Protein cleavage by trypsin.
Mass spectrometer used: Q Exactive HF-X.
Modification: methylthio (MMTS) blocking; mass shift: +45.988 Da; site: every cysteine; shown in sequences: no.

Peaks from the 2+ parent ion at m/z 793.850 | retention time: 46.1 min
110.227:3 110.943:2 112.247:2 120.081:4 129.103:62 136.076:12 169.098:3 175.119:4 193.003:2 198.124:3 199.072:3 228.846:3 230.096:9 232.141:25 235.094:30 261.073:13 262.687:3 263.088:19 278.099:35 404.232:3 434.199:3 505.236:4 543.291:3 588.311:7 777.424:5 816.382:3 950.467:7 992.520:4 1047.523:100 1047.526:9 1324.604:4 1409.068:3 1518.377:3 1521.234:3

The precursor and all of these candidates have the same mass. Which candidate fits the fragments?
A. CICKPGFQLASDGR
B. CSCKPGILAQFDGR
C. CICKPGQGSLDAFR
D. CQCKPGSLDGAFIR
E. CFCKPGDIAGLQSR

CICKPGFQLASDGR, candidate A.

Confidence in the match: high, 99%
Labelled peaks:
1047.523,y10
278.099,CK internal
235.094,a2
232.141,y2
263.088,b2
588.311,y11^2
950.467,y9
175.119,y1
1324.604,y12
120.081,imm F
505.236,y5
543.291,PGFQL internal
434.199,y4